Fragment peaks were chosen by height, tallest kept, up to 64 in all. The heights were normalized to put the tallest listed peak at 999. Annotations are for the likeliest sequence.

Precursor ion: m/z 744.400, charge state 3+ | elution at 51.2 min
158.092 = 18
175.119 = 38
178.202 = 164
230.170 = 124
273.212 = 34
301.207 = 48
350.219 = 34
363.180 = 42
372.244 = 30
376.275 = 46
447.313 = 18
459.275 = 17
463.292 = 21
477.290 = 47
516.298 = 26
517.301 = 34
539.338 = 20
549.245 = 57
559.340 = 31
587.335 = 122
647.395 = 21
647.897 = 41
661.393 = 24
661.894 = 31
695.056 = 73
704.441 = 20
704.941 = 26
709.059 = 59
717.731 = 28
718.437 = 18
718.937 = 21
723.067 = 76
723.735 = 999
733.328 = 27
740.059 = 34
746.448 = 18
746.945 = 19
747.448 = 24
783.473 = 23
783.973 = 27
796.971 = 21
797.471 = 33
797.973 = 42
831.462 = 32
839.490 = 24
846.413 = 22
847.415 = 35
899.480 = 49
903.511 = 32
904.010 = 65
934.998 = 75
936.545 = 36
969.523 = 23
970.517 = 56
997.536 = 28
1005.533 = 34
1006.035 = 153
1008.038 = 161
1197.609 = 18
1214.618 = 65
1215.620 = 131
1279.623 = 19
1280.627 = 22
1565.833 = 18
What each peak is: y1-NH3 (158.092) | y1 (175.119) | whole tag (230.170) | a1 (273.212) | b1 (301.207) | y3 (363.180) | b2 (372.244) | b3 (459.275) | b8++ (477.290) | b4 (516.298) | b9-NH3++ (517.301) | a5 (559.340) | b5 (587.335) | b12++ (661.393) | b12++ iso1 (661.894) | precursor-CH4SO+++ (723.067) | y7-CH4SO (733.328) | b14++ (746.448) | b14++ iso1 (746.945) | b14++ iso2 (747.448) | b15++ (796.971) | b7 (797.471) | y8-CH4SO (846.413) | b8-NH3 (936.545) | y12-CH4SO (1214.618)
Ranked matches:
1) [+229.1629]-AASGAPLRPATVLGTM[+15.9949]EMGR (prob. 98%)
Explained intensity: 27%; Backbone bonds with an ion: 12 of 19; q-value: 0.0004; Taxon: Mus musculus; Neutral mass: 2230.178 Da; Order not shown by the fragments: P6-L7, P9-V12, L13-G14, M16-E17, M18-G19

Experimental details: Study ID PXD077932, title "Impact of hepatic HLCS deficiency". Origin (species): Mus musculus. The digestion used trypsin. Instrument: Orbitrap Fusion Lumos (fragmentation by HCD).